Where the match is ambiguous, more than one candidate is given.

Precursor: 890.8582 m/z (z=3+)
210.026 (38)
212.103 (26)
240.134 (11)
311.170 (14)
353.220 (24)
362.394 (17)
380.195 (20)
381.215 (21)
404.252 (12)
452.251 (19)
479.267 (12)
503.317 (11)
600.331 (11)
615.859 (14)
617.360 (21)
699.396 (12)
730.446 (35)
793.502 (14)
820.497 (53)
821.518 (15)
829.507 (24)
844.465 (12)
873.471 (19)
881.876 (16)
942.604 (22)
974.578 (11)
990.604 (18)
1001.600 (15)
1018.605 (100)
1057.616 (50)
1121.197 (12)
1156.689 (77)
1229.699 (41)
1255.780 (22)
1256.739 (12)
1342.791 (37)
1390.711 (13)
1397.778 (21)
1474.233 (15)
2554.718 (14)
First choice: LN(-17.03)GIALRVPTPNVSVVDLVINVEKK 70%
Peak identities: 212.103 is int(PN) | 240.134 is a3 | 311.170 is int(PNV) | 353.220 is a4 | 381.215 is b4 | 404.252 is y3 | 452.251 is b5 | 503.317 is y4 | 600.331 is y5-NH3 | 617.360 is y5 | 699.396 is b14-H2O++ | 730.446 is y6 | 820.497 is b8 | 829.507 is y7 | 942.604 is y8 | 990.604 is a10 | 1018.605 is b10 | 1057.616 is y9 | 1156.689 is y10 | 1229.699 is b12 | 1255.780 is y11 | 1342.791 is y12 | 1397.778 is b14-H2O

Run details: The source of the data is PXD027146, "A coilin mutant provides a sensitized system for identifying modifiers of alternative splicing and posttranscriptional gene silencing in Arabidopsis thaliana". Sample origin: Arabidopsis thaliana. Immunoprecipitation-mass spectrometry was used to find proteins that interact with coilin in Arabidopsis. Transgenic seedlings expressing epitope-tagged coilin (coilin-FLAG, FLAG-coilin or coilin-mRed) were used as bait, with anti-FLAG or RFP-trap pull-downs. Proteins were subjected to digestion with trypsin. Run on Q Exactive, fragmented with HCD.